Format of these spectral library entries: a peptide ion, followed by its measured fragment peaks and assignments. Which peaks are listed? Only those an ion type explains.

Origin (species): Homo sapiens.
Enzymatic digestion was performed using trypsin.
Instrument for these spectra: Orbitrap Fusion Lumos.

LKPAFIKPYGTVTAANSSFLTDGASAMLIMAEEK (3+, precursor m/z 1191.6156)
169.097; 12 (int. PA)
242.186; 38 (b2)
258.145; 11 (y2-H2O)
276.155; 14 (y2)
316.165; 40 (int. PAF)
387.188; 17 (y3-H2O)
405.197; 12 (y3)
429.250; 33 (int. PAFI)
476.235; 39 (y4)
518.261; 8 (y9²⁺)
557.345; 29 (b5)
607.276; 74 (y5)
670.429; 15 (b6)
720.360; 46 (y6)
779.954; 8 (b15²⁺)
798.524; 19 (b7)
833.443; 31 (y7)
836.976; 10 (b16²⁺)
871.482; 7 (b17-H2O²⁺)
880.492; 10 (b17²⁺)
915.004; 8 (b18-H2O²⁺)
915.498; 11 (b18-NH3²⁺)
964.482; 38 (y8)
988.532; 10 (b19-H2O²⁺)
997.534; 10 (b19²⁺)
1035.522; 28 (y9)
1122.554; 66 (y10)
1250.613; 67 (y12)
1315.772; 10 (b12)
1365.639; 63 (y13)
1466.689; 100 (y14)
1487.859; 12 (b14)
1558.895; 12 (b15)
1559.893; 14 (b15+i)
1579.771; 44 (y15)
1726.835; 18 (y16)
1813.871; 12 (y17)
ID confidence: 99%

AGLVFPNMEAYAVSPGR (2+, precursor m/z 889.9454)
175.119; 13 (y1)
185.163; 8 (int. LV-CO)
212.101; 11 (int. PN)
213.158; 10 (int. LV)
242.149; 25 (b3)
313.221; 17 (a4)
329.192; 10 (y3)
341.216; 12 (b4)
416.223; 16 (y4)
586.335; 10 (y6)
749.381; 11 (y7)
820.429; 19 (y8)
1291.598; 100 (y12)
1438.671; 28 (y13)
ID confidence: 99%

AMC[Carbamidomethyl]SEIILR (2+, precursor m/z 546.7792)
104.053; 4 (M immonium)
133.043; 25 (C(cam) immonium)
175.090; 43 (a2)
175.119; 21 (y1)
203.085; 11 (b2)
220.075; 4 (int. C[Carbamidomethyl]S-CO)
248.069; 3 (int. C[Carbamidomethyl]S)
271.177; 5 (y2-NH3)
288.203; 11 (y2)
292.078; 3 (int. MC[Carbamidomethyl])
359.101; 4 (int. C[Carbamidomethyl]SE-H2O)
363.117; 6 (b3)
377.114; 5 (int. C[Carbamidomethyl]SE)
401.288; 14 (y3)
436.739; 4 (y7-H2O²⁺)
445.743; 9 (y7²⁺)
490.199; 4 (int. C[Carbamidomethyl]SEI)
514.372; 20 (y4)
643.415; 22 (y5)
730.446; 64 (y6)
872.464; 5 (y7-H2O)
873.458; 5 (y7-NH3)
890.476; 100 (y7)
ID confidence: 99%

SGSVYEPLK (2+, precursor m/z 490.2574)
102.055; 5 (E immonium)
117.066; 14 (a2)
129.102; 26 (y1-H2O)
130.086; 16 (y1-NH3)
136.075; 19 (Y immonium)
145.060; 25 (b2)
147.112; 39 (y1)
159.112; 25 (int. SV-CO)
187.108; 28 (int. SV)
214.082; 18 (b3-H2O)
232.093; 27 (b3)
260.195; 12 (y2)
293.113; 7 (int. YE)
313.153; 10 (b4-H2O)
357.250; 96 (y3)
468.279; 13 (y4-H2O)
486.290; 13 (y4)
649.355; 100 (y5)
748.421; 29 (y6)
835.459; 30 (y7)
892.466; 10 (y8)
ID confidence: 99%